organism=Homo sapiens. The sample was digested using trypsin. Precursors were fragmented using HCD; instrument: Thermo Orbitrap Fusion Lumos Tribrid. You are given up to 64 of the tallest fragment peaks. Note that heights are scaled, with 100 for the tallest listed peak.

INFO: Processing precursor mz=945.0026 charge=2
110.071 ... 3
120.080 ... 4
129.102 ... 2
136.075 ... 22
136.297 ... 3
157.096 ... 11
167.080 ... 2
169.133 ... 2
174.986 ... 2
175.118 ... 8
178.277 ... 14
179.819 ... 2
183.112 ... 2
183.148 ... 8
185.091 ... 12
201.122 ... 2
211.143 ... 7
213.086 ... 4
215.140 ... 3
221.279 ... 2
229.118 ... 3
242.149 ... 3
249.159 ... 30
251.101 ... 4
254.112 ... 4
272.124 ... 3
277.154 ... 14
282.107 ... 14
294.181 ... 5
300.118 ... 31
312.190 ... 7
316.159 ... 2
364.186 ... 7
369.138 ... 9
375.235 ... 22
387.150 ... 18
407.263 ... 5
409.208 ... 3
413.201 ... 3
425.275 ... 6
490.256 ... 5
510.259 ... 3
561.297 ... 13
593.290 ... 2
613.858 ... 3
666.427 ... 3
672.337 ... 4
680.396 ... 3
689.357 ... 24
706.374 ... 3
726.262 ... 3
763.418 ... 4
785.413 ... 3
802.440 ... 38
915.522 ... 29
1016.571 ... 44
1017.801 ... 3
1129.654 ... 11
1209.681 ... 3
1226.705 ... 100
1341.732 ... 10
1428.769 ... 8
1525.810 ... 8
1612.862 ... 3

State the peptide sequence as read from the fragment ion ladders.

At charge 2+, a precursor m/z of 945.0026 gives a neutral mass of 1887.991 Da.

Here is the y series, read from the C-terminus and starting from water plus a proton (19.018):
y1 175.118: +156.100 = R
y3 375.235: +200.117 = a gap consistent with L/I + S, or T + V
y4 490.256: +115.021 = D
y5 561.297: +71.041 = A
y6 689.357: +128.060 = Q
y7 802.440: +113.083 = L/I
y8 915.522: +113.082 = L/I
y9 1016.571: +101.049 = T
y10 1129.654: +113.083 = L/I
y11 1226.705: +97.051 = P
y12 1341.732: +115.027 = D
y13 1428.769: +87.037 = S
y14 1525.810: +97.041 = P
y15 1612.862: +87.052 = S
From the final y ion to the whole peptide (MH+): 276.14 = a gap consistent with L/I + Y

b ions read from the N-terminal end; the starting point is a proton (1.007):
b2 277.154: +276.147 = a gap consistent with L/I + Y
b3 364.186: +87.032 = S

Together the steps give <gap 276.147>SPSDPLTLLQAD<gap 200.117>R, with each open stretch written as its mass. Read L as L or I.

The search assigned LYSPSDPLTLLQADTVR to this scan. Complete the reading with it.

- LY: calculated 276.147, observed 276.147
- TV: calculated 200.116, observed 200.117
The whole peptide comes to 1887.994 Da, against 1887.991 measured.

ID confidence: 99%
Peak assignments: 175.118 = y1, 375.235 = y3, 490.256 = y4, 561.297 = y5, 689.357 = y6, 802.440 = y7, 915.522 = y8, 1016.571 = y9, 1129.654 = y10, 1226.705 = y11, 613.858 = y11^2+, 1341.732 = y12, 1428.769 = y13, 1525.810 = y14, 763.418 = y14^2+, 1612.862 = y15, 277.154 = b2, 364.186 = b3, 785.413 = y7-NH3, 1209.681 = y11-NH3, 706.374 = y13-NH3^2+, 249.159 = a2, 157.096 = SP-CO internal, 167.080 = SP-H2O internal, 183.112 = TV-H2O internal, 183.148 = PL-CO internal, 185.091 = SP internal, 201.122 = TV internal, 211.143 = PL internal, 213.086 = DP internal, 215.140 = LT internal, 242.149 = LQ internal, 251.101 = YS internal, 254.112 = SPS-H2O internal, 272.124 = SPS internal, 282.107 = PSD-H2O internal, 294.181 = PLT-H2O internal, 300.118 = PSD internal, 312.190 = PLT internal, 387.150 = SPSD internal, 413.201 = SDPL internal, 425.275 = PLTL internal, 136.075 = immonium Y